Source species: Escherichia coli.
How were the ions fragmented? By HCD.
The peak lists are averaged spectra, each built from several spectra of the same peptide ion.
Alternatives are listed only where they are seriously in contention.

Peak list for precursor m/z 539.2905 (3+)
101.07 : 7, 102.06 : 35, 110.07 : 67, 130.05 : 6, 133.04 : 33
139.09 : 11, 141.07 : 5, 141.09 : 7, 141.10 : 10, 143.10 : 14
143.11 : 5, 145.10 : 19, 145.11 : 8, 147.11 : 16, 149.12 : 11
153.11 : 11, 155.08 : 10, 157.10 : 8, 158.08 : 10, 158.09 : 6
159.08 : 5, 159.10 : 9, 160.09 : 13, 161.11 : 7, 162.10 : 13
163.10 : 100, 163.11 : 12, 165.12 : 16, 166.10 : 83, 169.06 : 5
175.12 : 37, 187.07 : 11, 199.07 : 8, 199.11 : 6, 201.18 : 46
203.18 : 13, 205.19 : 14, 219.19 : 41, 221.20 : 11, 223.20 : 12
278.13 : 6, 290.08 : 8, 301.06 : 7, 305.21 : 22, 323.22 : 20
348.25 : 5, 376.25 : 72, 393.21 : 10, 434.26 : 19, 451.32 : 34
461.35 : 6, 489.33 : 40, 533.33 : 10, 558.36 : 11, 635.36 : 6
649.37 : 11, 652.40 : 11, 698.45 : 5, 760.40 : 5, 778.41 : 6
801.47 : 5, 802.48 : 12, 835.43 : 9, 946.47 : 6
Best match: [iTRAQ8plex]-ALC[Carbamidomethyl]EGENSK[iTRAQ8plex] (confidence 0.99)
PTMs: an iTRAQ 8-plex tag on the N-terminus, carbamidomethylation on C3 and an iTRAQ 8-plex tag on K9; Theoretical neutral mass: 1614.8497 Da; Matched intensity: 27%; Protein match: Iron-sulfur cluster assembly protein SufB (sufB, P77522); Species: Escherichia coli; Order taken from the database: N7-S8
Ions assigned: 102.06: E immonium | 133.04: C(cam) immonium | 305.21: cleaved tag | 348.25: a1+ | 376.25: b1+ | 451.32: y1+ | 489.33: b2+ | 635.36: y3-NH3+ | 649.37: b3+ | 652.40: y3+ | 760.40: b4-H2O+ | 778.41: b4+ | 835.43: b5+ | 946.47: b6-H2O+